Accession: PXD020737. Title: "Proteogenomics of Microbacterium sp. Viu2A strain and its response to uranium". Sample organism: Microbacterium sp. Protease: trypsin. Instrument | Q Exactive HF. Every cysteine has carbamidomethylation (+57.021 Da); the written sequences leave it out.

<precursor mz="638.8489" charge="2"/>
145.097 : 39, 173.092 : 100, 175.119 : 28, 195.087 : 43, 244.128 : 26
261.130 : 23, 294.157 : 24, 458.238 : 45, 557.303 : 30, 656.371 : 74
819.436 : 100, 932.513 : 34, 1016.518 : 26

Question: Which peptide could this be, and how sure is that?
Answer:
1) TAATLYVVPADR 99%

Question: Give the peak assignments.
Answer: 175.12 y1, 458.24 y4, 557.30 y5, 656.37 y6, 819.44 y7, 932.51 y8, 173.09 b2, 244.13 b3, 145.10 a2

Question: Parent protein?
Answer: Aminopeptidase N (pepN, A0AAJ6ARN3, Microbacterium maritypicum), residues 611 to 622.

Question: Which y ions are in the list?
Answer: y1, y4, y5, y6, y7 and y8.

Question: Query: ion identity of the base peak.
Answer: The peak at m/z 173.092 belongs to b2, i.e. the first 2 residues (TA), charge 1+.

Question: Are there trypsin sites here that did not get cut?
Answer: None.